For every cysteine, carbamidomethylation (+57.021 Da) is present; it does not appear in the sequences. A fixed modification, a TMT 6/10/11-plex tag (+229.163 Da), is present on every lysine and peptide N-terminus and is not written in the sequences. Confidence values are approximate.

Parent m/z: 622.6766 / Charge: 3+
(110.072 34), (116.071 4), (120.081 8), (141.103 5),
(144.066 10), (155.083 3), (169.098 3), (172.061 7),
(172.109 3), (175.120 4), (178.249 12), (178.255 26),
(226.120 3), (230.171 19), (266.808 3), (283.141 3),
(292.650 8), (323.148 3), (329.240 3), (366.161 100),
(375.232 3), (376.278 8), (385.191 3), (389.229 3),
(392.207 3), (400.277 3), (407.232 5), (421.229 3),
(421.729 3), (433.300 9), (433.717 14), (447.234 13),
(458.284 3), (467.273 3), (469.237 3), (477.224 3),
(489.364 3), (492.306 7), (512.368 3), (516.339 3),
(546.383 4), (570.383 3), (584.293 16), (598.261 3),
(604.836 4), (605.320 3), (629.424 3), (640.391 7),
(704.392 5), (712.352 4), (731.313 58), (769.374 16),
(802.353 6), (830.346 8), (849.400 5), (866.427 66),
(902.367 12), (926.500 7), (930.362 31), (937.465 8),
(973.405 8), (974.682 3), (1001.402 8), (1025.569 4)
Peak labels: y1 at 376.28, y2 at 433.30, y3 at 546.38, y6 at 926.50, y7 at 1025.57, b2 at 458.28, b3 at 605.32, b4 at 704.39, b5^2+ at 421.23, b4-64 at 640.39, immonium H at 110.07, tag ion at 230.17
Proposed sequence: IDM[+15.9949]VHVGYCIGK (fairly high)
Calculated mass: 1864.9945 Da
Error: +7.2 ppm
Share of listed intensity explained: 16%
Backbone bonds with an ion: 8 of 11
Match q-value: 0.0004
Protein match: GCN5-related N-acetyltransferase (Dhaf_1259, B8G1A1)
Residues: 95-106

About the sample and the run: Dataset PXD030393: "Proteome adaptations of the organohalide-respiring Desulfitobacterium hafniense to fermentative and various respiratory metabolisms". Organism(s): Desulfitobacterium hafniense DCB-2. Recorded for this sample: strain: DCB-2; material: cells; extract: OFF-Gel peptide fraction; fraction: 09. Protease: trypsin. Acquisition details: instrument Orbitrap Fusion Lumos, fragmentation HCD.